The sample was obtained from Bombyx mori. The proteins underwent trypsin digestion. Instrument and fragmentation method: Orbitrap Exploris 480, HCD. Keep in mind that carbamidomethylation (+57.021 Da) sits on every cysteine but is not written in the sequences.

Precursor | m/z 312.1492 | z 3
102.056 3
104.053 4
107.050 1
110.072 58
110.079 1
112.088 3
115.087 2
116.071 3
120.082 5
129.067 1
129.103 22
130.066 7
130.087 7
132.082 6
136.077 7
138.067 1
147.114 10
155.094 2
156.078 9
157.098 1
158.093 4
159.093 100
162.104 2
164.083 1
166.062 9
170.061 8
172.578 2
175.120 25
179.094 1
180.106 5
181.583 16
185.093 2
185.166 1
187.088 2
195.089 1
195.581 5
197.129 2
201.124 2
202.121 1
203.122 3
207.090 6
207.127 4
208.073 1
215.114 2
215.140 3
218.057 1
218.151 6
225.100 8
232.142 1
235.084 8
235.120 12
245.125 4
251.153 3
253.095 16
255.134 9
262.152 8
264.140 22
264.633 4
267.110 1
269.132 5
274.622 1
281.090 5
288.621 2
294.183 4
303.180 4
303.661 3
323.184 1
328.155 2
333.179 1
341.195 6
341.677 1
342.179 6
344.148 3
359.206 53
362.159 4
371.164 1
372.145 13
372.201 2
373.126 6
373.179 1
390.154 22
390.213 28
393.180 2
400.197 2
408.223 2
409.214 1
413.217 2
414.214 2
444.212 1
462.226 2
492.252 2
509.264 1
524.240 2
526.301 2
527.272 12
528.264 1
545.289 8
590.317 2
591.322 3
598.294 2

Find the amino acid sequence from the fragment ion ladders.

Converting the precursor at m/z 312.1492 (3+) to neutral mass gives 933.426 Da.

y series, read from the C-terminus, starting from water plus a proton (19.018):
y1 175.120: +156.102 = R
y2 262.152: +87.032 = S
y3 359.206: +97.054 = P
y4 545.289: +186.083 = W
What is left from the last y ion to MH+: 389.14 = a stretch of undetermined residues

The b series goes from the N-terminus, and its starting value is a proton (1.007):
b2 253.095: +252.088 = a gap that fits D + H (order open)
b3 390.154: +137.059 = H

Partial sequence: <252.088>HWPSR.

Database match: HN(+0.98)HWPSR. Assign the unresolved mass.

HN(+0.98) accounts for the 252.088 gap (calc. 252.086).
Calculated mass 933.421 Da; observed 933.426 Da.

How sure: confident, 98%
Labelled peaks:
175.12  y1
262.15  y2
359.21  y3
180.11  y3 2+
545.29  y4
341.68  y5 2+
253.10  b2
390.15  b3
195.58  b3 2+
288.62  b4 2+
158.09  y1-NH3
245.13  y2-NH3
341.20  y3-H2O
342.18  y3-NH3
527.27  y4-H2O
528.26  y4-NH3
264.14  y4-H2O 2+
264.63  y4-NH3 2+
235.08  b2-H2O
372.15  b3-H2O
373.13  b3-NH3
225.10  a2
362.16  a3
157.10  internal-PS-CO
185.09  internal-PS
110.07  imm(H)
112.09  imm(R-NH3)
159.09  imm(W)